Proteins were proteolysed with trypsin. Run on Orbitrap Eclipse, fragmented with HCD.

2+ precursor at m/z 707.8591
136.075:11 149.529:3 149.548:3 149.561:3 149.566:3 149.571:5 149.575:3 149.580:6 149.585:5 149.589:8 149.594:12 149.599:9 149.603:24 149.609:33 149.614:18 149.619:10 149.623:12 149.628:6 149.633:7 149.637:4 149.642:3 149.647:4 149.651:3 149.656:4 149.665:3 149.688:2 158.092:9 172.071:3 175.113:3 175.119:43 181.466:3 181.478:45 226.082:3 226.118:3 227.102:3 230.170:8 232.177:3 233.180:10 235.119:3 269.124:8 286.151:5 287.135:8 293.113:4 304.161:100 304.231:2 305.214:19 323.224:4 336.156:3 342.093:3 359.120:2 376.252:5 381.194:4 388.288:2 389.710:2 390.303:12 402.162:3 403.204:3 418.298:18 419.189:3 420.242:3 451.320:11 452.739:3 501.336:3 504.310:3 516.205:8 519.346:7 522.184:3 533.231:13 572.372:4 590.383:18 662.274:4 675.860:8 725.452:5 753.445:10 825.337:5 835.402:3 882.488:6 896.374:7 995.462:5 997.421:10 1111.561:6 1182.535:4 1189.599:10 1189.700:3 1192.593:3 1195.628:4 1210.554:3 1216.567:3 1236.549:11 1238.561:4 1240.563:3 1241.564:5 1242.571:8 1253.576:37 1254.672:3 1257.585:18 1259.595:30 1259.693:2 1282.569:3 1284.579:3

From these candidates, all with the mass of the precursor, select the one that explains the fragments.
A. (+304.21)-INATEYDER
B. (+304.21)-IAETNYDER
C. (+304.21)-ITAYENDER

Option C.

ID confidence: very strong, 99%
Fragment assignments: 136.075 (imm Y), 158.092 (y1-NH3), 175.119 (y1), 286.151 (y2-H2O), 287.135 (y2-NH3), 304.161 (y2), 305.214 (tag ion), 336.156 (internal TAY), 359.120 (internal END), 390.303 (a1), 402.162 (y3-NH3), 418.298 (b1), 419.189 (y3), 501.336 (b2-H2O), 516.205 (y4-NH3), 519.346 (b2), 522.184 (internal YEND), 533.231 (y4), 572.372 (b3-H2O), 590.383 (b3), 662.274 (y5), 725.452 (a4), 753.445 (b4), 825.337 (y6), 882.488 (b5), 896.374 (y7), 997.421 (y8), 1111.561 (b7)